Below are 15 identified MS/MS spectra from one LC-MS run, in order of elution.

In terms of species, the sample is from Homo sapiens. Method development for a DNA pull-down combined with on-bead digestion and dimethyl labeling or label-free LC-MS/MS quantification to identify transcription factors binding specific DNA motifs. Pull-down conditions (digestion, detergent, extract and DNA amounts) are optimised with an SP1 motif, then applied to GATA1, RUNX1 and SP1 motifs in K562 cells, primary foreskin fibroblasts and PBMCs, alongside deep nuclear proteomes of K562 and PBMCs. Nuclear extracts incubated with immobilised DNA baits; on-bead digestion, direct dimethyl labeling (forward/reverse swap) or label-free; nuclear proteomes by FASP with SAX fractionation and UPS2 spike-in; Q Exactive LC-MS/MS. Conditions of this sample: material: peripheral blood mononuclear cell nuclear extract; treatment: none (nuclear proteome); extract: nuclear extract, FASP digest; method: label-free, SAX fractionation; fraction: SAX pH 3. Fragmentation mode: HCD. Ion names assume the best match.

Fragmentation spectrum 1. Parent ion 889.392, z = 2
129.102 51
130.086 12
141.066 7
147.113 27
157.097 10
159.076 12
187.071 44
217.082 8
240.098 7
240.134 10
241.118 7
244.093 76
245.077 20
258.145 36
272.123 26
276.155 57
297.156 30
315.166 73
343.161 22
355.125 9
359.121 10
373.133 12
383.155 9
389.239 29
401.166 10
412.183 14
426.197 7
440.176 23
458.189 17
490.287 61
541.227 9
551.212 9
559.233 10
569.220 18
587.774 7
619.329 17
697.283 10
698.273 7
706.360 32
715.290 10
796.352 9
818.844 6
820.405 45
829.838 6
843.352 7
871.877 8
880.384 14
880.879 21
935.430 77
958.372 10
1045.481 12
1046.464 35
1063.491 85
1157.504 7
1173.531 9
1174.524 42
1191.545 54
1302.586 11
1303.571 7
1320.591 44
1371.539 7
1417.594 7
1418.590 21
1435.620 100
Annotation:
147.113	y1 +K
276.155	y2 +E
389.239	y3 +I
490.287	y4 +T
619.329	y5 +E
706.360	y6 +S
820.405	y7 +N
935.430	y8 +D
1063.491	y9 +Q
1191.545	y10 +Q
1320.591	y11 +E
1435.620	y12 +D
796.352	y14++ +GV
187.071	b2 +GE
244.093	b3 +G
343.161	b4 +V
458.189	b5 +D
715.290	b7 +EQ
843.352	b8 +Q
958.372	b9 +D
129.102	y1-H2O
130.086	y1-NH3
258.145	y2-H2O
1045.481	y9-H2O
1046.464	y9-NH3
1173.531	y10-H2O
1174.524	y10-NH3
1302.586	y11-H2O
1303.571	y11-NH3
1418.590	y12-NH3
440.176	b5-H2O
569.220	b6-H2O
697.283	b7-H2O
1371.539	b13-H2O
159.076	a2
315.166	a4
880.384	precursor-H2O++
880.879	precursor-NH3++
157.097	int. GV
217.082	int. SE
245.077	int. DE
272.123	int. GVD
355.125	int. DEQ-H2O
373.133	int. DEQ
401.166	int. EGVD
Candidates:
1) GEGVDEQQDNSETIEK - 0.99
Mods: none; Chemical formula: C70H112N20O34; Calculated monoisotopic mass: 1776.7650 Da; Source protein: Chromodomain-helicase-DNA-binding protein 2 (CHD2, O14647); Location: 250-265

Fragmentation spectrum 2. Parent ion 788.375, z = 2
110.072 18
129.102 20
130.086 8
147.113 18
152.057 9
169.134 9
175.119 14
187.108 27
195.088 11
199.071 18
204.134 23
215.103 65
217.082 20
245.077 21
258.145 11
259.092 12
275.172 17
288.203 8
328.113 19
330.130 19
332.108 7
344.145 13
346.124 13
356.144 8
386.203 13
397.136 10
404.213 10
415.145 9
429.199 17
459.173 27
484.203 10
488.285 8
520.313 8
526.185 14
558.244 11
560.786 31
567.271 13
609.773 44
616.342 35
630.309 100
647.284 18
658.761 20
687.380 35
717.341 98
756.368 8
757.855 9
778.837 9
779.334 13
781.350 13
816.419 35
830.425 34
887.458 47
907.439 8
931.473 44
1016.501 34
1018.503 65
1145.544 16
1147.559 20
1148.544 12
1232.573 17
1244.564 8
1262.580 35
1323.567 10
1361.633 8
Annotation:
147.113	y1 +K
275.172	y2 +Q
404.213	y3 +E
630.309	y5 +PE
717.341	y6 +S
830.425	y7 +L
931.473	y8 +T
1018.503	y9 +S
1262.580	y11 +DE
1361.633	y12 +V
215.103	b2 +VD
429.199	b4 +VD
558.244	b5 +E
129.102	y1-H2O
130.086	y1-NH3
258.145	y2-NH3
386.203	y3-H2O
1244.564	y11-H2O
187.108	a2
199.071	int. ES-H2O
217.082	int. ES
245.077	int. DE
259.092	int. EE
330.130	int. DVD
332.108	int. DES
344.145	int. VDE
356.144	int. PEE
459.173	int. DVDE
484.203	int. PEEQ
Candidates:
1) VDVDESTLSPEEQK - 0.99
Mods: none; Chemical formula: C65H106N16O29; Calculated monoisotopic mass: 1574.7312 Da; Source protein: Splicing factor 3B subunit 1 (SF3B1, O75533); Location: 480-493

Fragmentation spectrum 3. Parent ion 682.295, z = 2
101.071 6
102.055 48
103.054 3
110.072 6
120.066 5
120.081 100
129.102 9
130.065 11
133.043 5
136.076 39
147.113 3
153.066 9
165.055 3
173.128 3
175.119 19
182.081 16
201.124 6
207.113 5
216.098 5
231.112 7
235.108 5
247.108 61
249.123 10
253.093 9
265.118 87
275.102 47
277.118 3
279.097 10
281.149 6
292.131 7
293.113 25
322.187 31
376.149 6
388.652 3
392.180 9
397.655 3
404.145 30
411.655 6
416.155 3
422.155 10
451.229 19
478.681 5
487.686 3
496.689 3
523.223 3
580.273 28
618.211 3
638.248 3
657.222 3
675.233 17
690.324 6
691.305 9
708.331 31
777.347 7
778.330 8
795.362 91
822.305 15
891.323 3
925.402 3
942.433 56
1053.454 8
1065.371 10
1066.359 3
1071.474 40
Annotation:
175.119	y1 +R
322.187	y2 +F
451.229	y3 +E
580.273	y4 +E
708.331	y5 +Q
795.362	y6 +S
942.433	y7 +F
1071.474	y8 +E
293.113	b2 +EY
422.155	b3 +E
690.324	y5-H2O
691.305	y5-NH3
777.347	y6-H2O
778.330	y6-NH3
925.402	y7-NH3
1053.454	y8-H2O
275.102	b2-H2O
404.145	b3-H2O
638.248	b5-H2O
102.055	a1
265.118	a2
207.113	int. FS-CO
216.098	int. SQ
235.108	int. FS
249.123	int. EF-CO
277.118	int. EF
101.071	imm Q
120.081	imm F
136.076	imm Y
Candidates:
1) EYEFSQEEFR - 0.99
Mods: none; Chemical formula: C61H82N14O22; Calculated monoisotopic mass: 1362.5728 Da; Source protein: Nuclear pore complex protein Nup160 (NUP160, Q12769); Location: 512-521

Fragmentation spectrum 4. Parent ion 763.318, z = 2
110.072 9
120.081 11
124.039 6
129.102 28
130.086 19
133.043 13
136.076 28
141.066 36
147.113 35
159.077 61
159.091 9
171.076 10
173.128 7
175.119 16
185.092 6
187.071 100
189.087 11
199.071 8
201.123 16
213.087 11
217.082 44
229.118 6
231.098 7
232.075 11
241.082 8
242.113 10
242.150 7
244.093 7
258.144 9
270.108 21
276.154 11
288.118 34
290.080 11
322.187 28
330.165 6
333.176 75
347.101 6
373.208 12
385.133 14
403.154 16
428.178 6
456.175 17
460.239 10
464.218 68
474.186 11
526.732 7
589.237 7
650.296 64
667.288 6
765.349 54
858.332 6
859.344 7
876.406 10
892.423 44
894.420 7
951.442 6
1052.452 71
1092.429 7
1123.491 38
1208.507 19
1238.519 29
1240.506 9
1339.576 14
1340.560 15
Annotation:
147.113	y1 +K
276.154	y2 +E
333.176	y3 +G
464.218	y4 +M
650.296	y5 +W
892.423	y7 +EL
1052.452	y8 +C(cam)
526.732	y8++
1123.491	y9 +A
1238.519	y10 +D
1339.576	y11 +T
187.071	b2 +GE
288.118	b3 +T
474.186	b5 +DA
129.102	y1-H2O
130.086	y1-NH3
258.144	y2-H2O
270.108	b3-H2O
385.133	b4-H2O
456.175	b5-H2O
858.332	b8-H2O
159.077	a2
189.087	int. TD-CO
199.071	int. TD-H2O
213.087	int. ET-H2O
217.082	int. TD
231.098	int. ET
232.075	int. AC(cam)
290.080	int. C(cam)E
347.101	int. DAC(cam)
133.043	imm C(cam)
159.091	imm W
Candidates:
1) GETDAC(cam)ELWMGEK - 0.99
Mods: carbamidomethylation on C6; Chemical formula: C63H96N16O24S2; Calculated monoisotopic mass: 1524.6225 Da; Source protein: Spectrin beta chain, erythrocytic (SPTB, P11277); Location: 855-867

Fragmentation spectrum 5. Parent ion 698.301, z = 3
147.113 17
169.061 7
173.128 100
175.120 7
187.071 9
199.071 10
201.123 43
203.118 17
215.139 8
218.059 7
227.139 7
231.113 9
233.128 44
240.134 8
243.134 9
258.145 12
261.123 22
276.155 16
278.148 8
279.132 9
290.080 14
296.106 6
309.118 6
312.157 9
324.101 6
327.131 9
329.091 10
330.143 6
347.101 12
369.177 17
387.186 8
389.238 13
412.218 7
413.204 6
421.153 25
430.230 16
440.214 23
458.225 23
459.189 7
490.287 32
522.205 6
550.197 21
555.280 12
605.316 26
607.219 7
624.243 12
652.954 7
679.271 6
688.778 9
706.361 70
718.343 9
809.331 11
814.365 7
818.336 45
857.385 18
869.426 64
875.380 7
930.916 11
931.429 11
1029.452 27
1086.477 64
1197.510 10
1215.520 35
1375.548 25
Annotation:
147.113	y1 +K
276.155	y2 +E
389.238	y3 +L
490.287	y4 +T
605.316	y5 +D
706.361	y6 +T
869.426	y7 +Y
1029.452	y8 +C(cam)
1086.477	y9 +G
1215.520	y10 +E
1375.548	y11 +C(cam)
818.336	y13++ +PY
201.123	b2 +SL
387.186	b4 +EG
458.225	b5 +A
555.280	b6 +P
718.343	b7 +Y
258.145	y2-H2O
1197.510	y10-H2O
679.271	y11-H2O++
809.331	y13-H2O++
312.157	b3-H2O
369.177	b4-H2O
440.214	b5-H2O
173.128	a2
430.230	a5
169.061	int. EG-H2O
187.071	int. EG
215.139	int. TL
218.059	int. GC(cam)
233.128	int. PY-CO
243.134	int. LE
261.123	int. PY
290.080	int. C(cam)E
296.106	int. YC(cam)-CO
324.101	int. YC(cam)
329.091	int. C(cam)EG-H2O
347.101	int. C(cam)EG
421.153	int. PYC(cam)
550.197	int. PYC(cam)E
607.219	int. PYC(cam)EG
Candidates:
1) SLEGAPYC(cam)EGC(cam)YTDTLEK - 0.99
Mods: carbamidomethylation on C8 and carbamidomethylation on C11; Chemical formula: C88H133N21O34S2; Calculated monoisotopic mass: 2091.8765 Da; Source protein: Zyxin (ZYX, Q15942); Location: 426-443

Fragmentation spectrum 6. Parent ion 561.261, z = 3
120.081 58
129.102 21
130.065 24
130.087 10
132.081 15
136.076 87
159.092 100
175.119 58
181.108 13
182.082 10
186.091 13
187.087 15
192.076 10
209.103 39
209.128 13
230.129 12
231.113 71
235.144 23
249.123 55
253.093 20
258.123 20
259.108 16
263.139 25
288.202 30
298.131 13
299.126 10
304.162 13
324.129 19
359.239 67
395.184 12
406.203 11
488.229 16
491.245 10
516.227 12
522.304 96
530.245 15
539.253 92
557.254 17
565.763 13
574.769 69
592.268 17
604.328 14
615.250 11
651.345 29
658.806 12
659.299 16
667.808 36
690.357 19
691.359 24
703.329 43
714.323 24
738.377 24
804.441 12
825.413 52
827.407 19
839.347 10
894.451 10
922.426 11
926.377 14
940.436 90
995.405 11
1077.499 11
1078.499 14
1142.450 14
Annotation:
175.119	y1 +R
288.202	y2 +I
359.239	y3 +A
522.304	y4 +Y
651.345	y5 +E
738.377	y6 +S
825.413	y7 +S
940.436	y8 +D
1077.499	y9 +H
539.253	y9++
574.769	y10++ +A
667.808	y11++ +W
703.329	y12++ +A
922.426	y8-H2O
530.245	y9-H2O++
565.763	y10-H2O++
658.806	y11-H2O++
659.299	y11-NH3++
259.108	b2-H2O
516.227	b4-H2O
839.347	b7-H2O
926.377	b8-H2O
1142.450	b10-H2O
249.123	a2
181.108	int. AH-CO
209.103	int. AH
230.129	int. AW-CO
253.093	int. HD
258.123	int. AW
324.129	int. AHD
395.184	int. WAH
120.081	imm F
136.076	imm Y
159.092	imm W
1078.499	y9 M+1
Candidates:
1) EFAWAHDSSEYAIR - 0.99
Mods: none; Chemical formula: C76H104N20O24; Calculated monoisotopic mass: 1680.7532 Da; Source protein: Coatomer subunit beta' (COPB2, P35606); Location: 393-406

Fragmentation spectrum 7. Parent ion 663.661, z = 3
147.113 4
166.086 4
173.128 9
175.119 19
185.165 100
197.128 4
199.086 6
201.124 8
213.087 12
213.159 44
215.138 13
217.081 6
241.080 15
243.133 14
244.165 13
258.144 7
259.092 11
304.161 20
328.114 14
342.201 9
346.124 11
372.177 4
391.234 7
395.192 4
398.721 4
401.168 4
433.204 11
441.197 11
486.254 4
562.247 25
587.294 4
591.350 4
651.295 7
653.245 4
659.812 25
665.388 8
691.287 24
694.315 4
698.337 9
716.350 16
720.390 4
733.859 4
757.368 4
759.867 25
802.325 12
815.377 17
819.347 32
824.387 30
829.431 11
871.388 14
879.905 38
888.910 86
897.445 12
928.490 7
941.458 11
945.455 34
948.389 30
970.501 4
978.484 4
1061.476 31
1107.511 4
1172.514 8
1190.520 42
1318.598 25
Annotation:
175.119	y1 +R
304.161	y2 +E
433.204	y3 +E
562.247	y4 +E
691.287	y5 +E
819.347	y6 +Q
948.389	y7 +E
1061.476	y8 +L
1190.520	y9 +E
1318.598	y10 +K
659.812	y10++
716.350	y11++ +I
759.867	y12++ +S
824.387	y13++ +E
888.910	y14++ +E
945.455	y15++ +L
213.159	b2 +VL
342.201	b3 +E
928.490	b8
802.325	y6-NH3
401.168	y6-H2O++
1172.514	y9-H2O
651.295	y10-NH3++
815.377	y13-H2O++
879.905	y14-H2O++
185.165	a2
173.128	int. SI-CO
201.124	int. SI
215.138	int. LE-CO
217.081	int. ES
241.080	int. EE-H2O
243.133	int. LE
258.144	int. KE
259.092	int. EE
328.114	int. EES-H2O
346.124	int. EES
372.177	int. LEE
Candidates:
1) VLEESIKELEQEEEER - 0.99
Mods: none; Chemical formula: C83H137N21O35; Calculated monoisotopic mass: 1987.9586 Da

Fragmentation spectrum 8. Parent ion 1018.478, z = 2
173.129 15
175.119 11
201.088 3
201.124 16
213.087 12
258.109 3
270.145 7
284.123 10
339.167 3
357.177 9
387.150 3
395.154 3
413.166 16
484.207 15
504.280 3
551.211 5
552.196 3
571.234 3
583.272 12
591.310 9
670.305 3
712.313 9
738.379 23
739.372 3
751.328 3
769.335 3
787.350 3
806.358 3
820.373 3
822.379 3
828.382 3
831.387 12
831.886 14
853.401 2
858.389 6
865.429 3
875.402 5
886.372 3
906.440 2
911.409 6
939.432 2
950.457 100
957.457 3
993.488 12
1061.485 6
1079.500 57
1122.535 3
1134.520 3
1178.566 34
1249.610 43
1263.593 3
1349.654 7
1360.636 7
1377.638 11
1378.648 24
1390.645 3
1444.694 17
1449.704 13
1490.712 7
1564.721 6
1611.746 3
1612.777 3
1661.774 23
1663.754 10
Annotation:
175.119	y1 +R
504.280	y4 +SIE
591.310	y5 +S
738.379	y6 +F
853.401	y7 +D
950.457	y8 +P
1079.500	y9 +E
1178.566	y10 +V
1249.610	y11 +A
1378.648	y12 +E
1449.704	y13 +A
1564.721	y14 +D
1661.774	y15 +P
831.387	y15++
201.124	b2 +SL
787.350	b8
858.389	b9 +A
957.457	b10 +V
1061.485	y9-H2O
1360.636	y12-H2O
822.379	y15-H2O++
270.145	b3-H2O
357.177	b4-H2O
769.335	b8-H2O
939.432	b10-H2O
173.129	a2
201.088	int. AE
213.087	int. PD
284.123	int. PDA
387.150	int. SSPD
413.166	int. PDAE
484.207	int. PDAEA
583.272	int. PDAEAV
831.886	y15++ M+1
Candidates:
1) SLSSPDAEAVEPDFSSIER - 0.99
Mods: none; Chemical formula: C86H134N22O35; Calculated monoisotopic mass: 2034.9382 Da; Source protein: Inverted formin-2 (INF2, Q27J81); Location: 586-604

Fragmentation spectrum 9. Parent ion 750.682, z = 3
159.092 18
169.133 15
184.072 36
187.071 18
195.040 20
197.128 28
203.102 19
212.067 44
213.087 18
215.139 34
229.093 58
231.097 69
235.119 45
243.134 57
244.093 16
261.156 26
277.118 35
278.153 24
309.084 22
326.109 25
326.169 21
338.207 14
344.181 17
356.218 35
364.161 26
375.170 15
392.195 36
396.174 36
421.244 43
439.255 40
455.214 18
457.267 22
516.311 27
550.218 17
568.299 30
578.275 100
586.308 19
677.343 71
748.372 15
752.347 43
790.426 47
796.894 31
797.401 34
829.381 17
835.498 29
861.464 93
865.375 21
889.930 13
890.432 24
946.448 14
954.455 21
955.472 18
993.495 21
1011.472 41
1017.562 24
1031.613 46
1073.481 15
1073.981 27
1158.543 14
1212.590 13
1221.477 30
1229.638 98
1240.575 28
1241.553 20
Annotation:
278.153	y2 +MK
392.195	y3 +N
578.275	y4 +W
677.343	y5 +V
790.426	y6 +L
861.464	y7 +A
1017.562	y9 +GV
1229.638	y11 +PD
748.372	y13++ +HE
796.894	y14++ +P
889.930	y16++ +DA
954.455	y17++ +E
1011.472	y18++ +N
229.093	b2 +NN
375.170	y3-NH3
212.067	b2-NH3
326.109	b3-NH3
364.161	int. PHE
159.092	imm W
797.401	y14++ M+1
890.432	y16++ M+1
Candidates:
1) NNNEDAPHEPDGVALVWNMK - 0.99
Mods: none; Chemical formula: C96H144N28O33S; Calculated monoisotopic mass: 2249.0171 Da

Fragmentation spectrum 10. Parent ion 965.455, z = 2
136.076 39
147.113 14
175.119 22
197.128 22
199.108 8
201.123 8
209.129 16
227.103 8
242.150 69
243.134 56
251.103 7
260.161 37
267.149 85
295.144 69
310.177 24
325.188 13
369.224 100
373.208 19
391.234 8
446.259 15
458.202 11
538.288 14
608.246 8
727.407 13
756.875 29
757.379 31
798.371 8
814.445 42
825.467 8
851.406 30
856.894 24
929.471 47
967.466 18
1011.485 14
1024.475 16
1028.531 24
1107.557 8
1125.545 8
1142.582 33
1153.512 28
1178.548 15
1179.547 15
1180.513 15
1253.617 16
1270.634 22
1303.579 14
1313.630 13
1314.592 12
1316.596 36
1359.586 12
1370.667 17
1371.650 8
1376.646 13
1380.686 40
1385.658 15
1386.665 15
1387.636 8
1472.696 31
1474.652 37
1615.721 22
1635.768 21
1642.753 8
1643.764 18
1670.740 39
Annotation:
260.161	y2 +QL
727.407	y6
814.445	y7 +S
929.471	y8 +D
1028.531	y9 +V
1142.582	y10 +N
1270.634	y11 +Q
1385.658	y12 +D
1472.696	y13 +S
1635.768	y14 +Y
295.144	b2 +FF
458.202	b3 +Y
1359.586	b11
1474.652	b12 +D
1670.740	b14 +PV
242.150	y2-H2O
243.134	y2-NH3
1125.545	y10-NH3
1253.617	y11-NH3
267.149	a2
1642.753	a14
197.128	int. PV
251.103	int. YS
325.188	int. PVQ
136.076	imm Y
1386.665	y12 M+1
Candidates:
1) FFYSDQNVDSRDPVQL - 0.99
Mods: none; Chemical formula: C86H124N22O29; Calculated monoisotopic mass: 1928.8905 Da

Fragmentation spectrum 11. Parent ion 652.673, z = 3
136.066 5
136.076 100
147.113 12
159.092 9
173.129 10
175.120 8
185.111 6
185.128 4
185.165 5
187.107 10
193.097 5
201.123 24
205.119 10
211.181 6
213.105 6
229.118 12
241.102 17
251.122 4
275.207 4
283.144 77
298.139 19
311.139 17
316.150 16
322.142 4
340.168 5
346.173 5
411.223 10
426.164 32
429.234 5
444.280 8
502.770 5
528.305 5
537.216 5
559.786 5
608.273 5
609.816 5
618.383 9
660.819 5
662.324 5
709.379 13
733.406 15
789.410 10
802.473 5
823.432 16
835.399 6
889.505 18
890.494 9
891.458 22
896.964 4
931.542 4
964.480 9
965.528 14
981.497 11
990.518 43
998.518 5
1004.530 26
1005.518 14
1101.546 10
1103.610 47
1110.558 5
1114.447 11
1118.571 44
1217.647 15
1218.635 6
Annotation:
147.113	y1 +K
275.207	y2 +K
618.383	y5 +ETL
733.406	y6 +D
889.505	y8 +GV
1004.530	y9 +N(deam)
502.770	y9++
1118.571	y10 +N
559.786	y10++
1217.647	y11 +V
709.379	y13++ +SL
823.432	y15++ +DL
896.964	y16++ +F
311.139	b2 +YF
426.164	b3 +D
1101.546	y10-NH3
608.273	b5-H2O
283.144	a2
173.129	int. LS-CO
201.123	int. LS
229.118	int. DL
298.139	int. DLS-H2O
316.150	int. DLS
429.234	int. DLSL
136.076	imm Y
Candidates:
1) YFDLSLVNN(deam)GVDETLKK - 0.99
Mods: deamidation on N9; Chemical formula: C88H138N20O30; Calculated monoisotopic mass: 1954.9888 Da; Source protein: 55 kDa erythrocyte membrane protein (MPP1, Q00013); Location: 429-445

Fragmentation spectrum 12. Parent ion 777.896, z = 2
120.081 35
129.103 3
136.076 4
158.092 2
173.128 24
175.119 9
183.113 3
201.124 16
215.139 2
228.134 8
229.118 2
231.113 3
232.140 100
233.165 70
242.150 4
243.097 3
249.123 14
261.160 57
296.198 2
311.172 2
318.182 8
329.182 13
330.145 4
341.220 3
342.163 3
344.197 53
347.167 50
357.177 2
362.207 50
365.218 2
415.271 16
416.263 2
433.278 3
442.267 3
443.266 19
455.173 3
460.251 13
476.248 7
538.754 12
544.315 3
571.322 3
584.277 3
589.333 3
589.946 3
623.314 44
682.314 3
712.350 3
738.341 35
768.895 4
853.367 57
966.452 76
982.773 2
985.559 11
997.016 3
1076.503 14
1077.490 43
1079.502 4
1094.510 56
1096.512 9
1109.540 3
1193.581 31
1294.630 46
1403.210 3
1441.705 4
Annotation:
175.119	y1 +R
232.140	y2 +G
347.167	y3 +N(deam)
460.251	y4 +L
623.314	y5 +Y
738.341	y6 +D
853.367	y7 +D
966.452	y8 +L
1094.510	y9 +Q
1193.581	y10 +V
1294.630	y11 +T
1441.705	y12 +F
261.160	b2 +IF
362.207	b3 +T
589.333	b5 +VQ
158.092	y1-NH3
1076.503	y9-H2O
1077.490	y9-NH3
538.754	y9-H2O++
712.350	y12-H2O++
344.197	b3-H2O
443.266	b4-H2O
571.322	b5-H2O
233.165	a2
768.895	precursor-H2O++
173.128	int. TV-CO
183.113	int. TV-H2O
201.124	int. TV
228.134	int. VQ
229.118	int. LD
231.113	int. FT-H2O
242.150	int. QL
249.123	int. FT
311.172	int. TVQ-H2O
329.182	int. TVQ
341.220	int. VQL
357.177	int. QLD
442.267	int. TVQL
476.248	int. FTVQ
120.081	imm F
136.076	imm Y
Candidates:
1) IFTVQLDDYLN(deam)GR - 0.99
Mods: deamidation on N11; Chemical formula: C70H107N17O23; Calculated monoisotopic mass: 1553.7726 Da; Source protein: Gelsolin (GSN, P06396); Location: 130-142

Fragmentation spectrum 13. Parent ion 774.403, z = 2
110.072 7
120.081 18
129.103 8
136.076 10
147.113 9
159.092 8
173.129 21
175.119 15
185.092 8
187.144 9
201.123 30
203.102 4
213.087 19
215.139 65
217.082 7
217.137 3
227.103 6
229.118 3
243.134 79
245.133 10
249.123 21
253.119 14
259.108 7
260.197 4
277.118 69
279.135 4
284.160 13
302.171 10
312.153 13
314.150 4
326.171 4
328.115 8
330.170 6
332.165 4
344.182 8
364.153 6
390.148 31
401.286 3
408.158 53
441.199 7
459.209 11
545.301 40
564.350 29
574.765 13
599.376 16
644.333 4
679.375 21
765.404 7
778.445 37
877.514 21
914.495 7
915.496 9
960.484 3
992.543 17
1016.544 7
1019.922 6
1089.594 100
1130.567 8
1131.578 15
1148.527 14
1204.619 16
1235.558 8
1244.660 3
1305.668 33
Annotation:
175.119	y1 +R
401.286	y3 +LL
564.350	y4 +Y
679.375	y5 +D
778.445	y6 +V
877.514	y7 +V
992.543	y8 +D
1089.594	y9 +P
545.301	y9++
1204.619	y10 +D
1305.668	y11 +T
243.134	b2 +LE
344.182	b3 +T
459.209	b4 +D
644.333	y11-H2O++
326.171	b3-H2O
441.199	b4-H2O
215.139	a2
185.092	int. DP-CO
213.087	int. DP
217.082	int. TD
312.153	int. PDV
328.115	int. DPD
136.076	imm Y
Candidates:
1) LETDPDVVDYLLR - 0.99
Mods: none; Chemical formula: C69H110N16O24; Calculated monoisotopic mass: 1546.7879 Da; Source protein: Rho GTPase-activating protein 6 (ARHGAP6, O43182); Location: 617-629

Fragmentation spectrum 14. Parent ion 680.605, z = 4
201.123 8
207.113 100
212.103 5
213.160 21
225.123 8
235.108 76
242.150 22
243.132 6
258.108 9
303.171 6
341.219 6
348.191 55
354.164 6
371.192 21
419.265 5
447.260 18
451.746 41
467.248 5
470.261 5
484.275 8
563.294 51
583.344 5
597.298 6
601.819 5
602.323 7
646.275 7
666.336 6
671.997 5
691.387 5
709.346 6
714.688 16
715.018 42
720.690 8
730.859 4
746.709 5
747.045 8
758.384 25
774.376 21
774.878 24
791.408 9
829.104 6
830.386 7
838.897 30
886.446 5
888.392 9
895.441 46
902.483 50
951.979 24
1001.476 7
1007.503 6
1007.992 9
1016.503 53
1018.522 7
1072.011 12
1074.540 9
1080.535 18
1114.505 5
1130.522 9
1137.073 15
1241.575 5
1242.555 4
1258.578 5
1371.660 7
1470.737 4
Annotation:
563.294	y5
691.387	y6 +K
902.483	y8 +PN
451.746	y8++
1074.540	y10 +GD
601.819	y11++ +K
666.336	y12++ +E
730.859	y13++ +E
774.376	y14++ +S
838.897	y15++ +E
895.441	y16++ +L
597.298	y16+++
951.979	y17++ +I
1016.503	y18++ +E
1080.535	y19++ +Q
720.690	y19+++
1137.073	y20++ +L
758.384	y20+++
791.408	y21+++ +V
829.104	y22+++ +L
235.108	b2 +SF
348.191	b3 +L
447.260	b4 +V
830.386	y15-NH3++
1007.503	y18-H2O++
1007.992	y18-NH3++
1072.011	y19-NH3++
207.113	a2
419.265	a4
212.103	int. PN
213.160	int. LV
225.123	int. EI-H2O
242.150	int. LQ
243.132	int. EI
258.108	int. QE
341.219	int. VLQ
371.192	int. LQE
470.261	int. VLQE
484.275	int. LQEI
602.323	y11++ M+1
774.878	y14++ M+1
Candidates:
1) SFLVLQEILESEEKGDPNKPSGFR - 0.99
Mods: none; Chemical formula: C121H191N31O40; Calculated monoisotopic mass: 2718.3865 Da; Source protein: PDZ and LIM domain protein 1 (PDLIM1, O00151); Location: 215-238

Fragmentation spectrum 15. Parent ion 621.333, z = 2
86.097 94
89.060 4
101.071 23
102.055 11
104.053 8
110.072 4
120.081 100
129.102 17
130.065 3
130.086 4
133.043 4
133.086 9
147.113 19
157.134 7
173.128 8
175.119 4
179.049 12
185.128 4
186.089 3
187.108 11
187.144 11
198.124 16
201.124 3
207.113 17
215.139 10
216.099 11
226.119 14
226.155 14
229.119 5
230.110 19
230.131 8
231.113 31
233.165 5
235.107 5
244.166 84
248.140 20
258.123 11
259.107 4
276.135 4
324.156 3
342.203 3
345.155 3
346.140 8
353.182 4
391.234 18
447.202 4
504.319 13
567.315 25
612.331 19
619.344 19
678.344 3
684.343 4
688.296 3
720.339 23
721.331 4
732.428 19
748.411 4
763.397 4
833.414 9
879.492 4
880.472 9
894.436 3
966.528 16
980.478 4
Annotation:
147.113	y1 +K
244.166	y2 +P
391.234	y3 +F
504.319	y4 +I
619.344	y5 +D
732.428	y6 +L
879.492	y7 +F
966.528	y8 +S
276.135	b2 +QF
129.102	y1-H2O
130.086	y1-NH3
226.155	y2-H2O
258.123	b2-H2O
259.107	b2-NH3
345.155	b3-H2O
346.140	b3-NH3
720.339	b6-H2O
833.414	b7-H2O
980.478	b8-H2O
101.071	a1
248.140	a2
612.331	precursor-H2O++
201.124	int. LD-CO
207.113	int. FS-CO
229.119	int. LD
235.107	int. FS
342.203	int. LDI
86.097	imm L/I
120.081	imm F
Candidates:
1) QFSFLDIFPK - 0.99
Mods: none; Chemical formula: C62H88N12O15; Calculated monoisotopic mass: 1240.6492 Da; Source protein: E3 ubiquitin-protein ligase RNF213 (RNF213, Q63HN8); Location: 2120-2129